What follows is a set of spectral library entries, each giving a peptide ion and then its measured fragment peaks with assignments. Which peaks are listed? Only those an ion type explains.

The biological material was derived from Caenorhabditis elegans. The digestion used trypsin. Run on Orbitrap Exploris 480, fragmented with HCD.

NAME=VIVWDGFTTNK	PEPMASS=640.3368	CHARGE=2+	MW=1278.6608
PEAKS
120.080; 100 "immonium F"
129.102; 8 "y1-H2O"
130.086; 7 "y1-NH3"
147.112; 11 "y1"
159.092; 16 "immonium W"
185.164; 92 "a2"
213.159; 57 "b2"
261.158; 14 "y2"
362.203; 8 "y3"
463.252; 11 "y4"
667.331; 21 "y6"
782.368; 29 "y7"
968.442; 46 "y8"
1019.518; 18 "b9"
1067.511; 46 "y9"
$$$$
Match confidence: very strong, 99%

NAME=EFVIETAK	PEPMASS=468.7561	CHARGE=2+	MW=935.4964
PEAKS
120.080; 100 "immonium F"
129.101; 82 "y1-H2O"
130.085; 12 "y1-NH3"
147.112; 25 "y1"
201.122; 9 "y2-NH3"
218.150; 4 "y2"
249.122; 16 "a2"
277.119; 5 "b2"
319.196; 12 "y3"
430.226; 9 "y4-H2O"
448.238; 17 "y4"
561.324; 30 "y5"
642.385; 9 "y6-H2O"
660.385; 25 "y6"
807.447; 21 "y7"
$$$$
Match confidence: very strong, 99%

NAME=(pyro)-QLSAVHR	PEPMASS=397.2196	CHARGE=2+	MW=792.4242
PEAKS
131.081; 22 "SA-CO internal"
141.065; 5 "SA-H2O internal"
159.075; 17 "SA internal"
175.118; 100 "y1"
197.128; 79 "a2"
207.111; 7 "b2-H2O"
225.121; 22 "b2"
241.644; 24 "y4²⁺"
276.156; 5 "y5-H2O²⁺"
284.161; 9 "a3"
285.160; 68 "y5²⁺"
294.145; 12 "b3-H2O"
341.701; 5 "y6²⁺"
355.195; 8 "a4"
365.179; 29 "b4-H2O"
383.190; 19 "b4"
388.209; 11 "p-H2O²⁺"
411.244; 94 "y3"
482.281; 46 "y4"
551.298; 5 "y5-H2O"
552.287; 6 "y5-NH3"
569.312; 80 "y5"
$$$$
Match confidence: very strong, 99%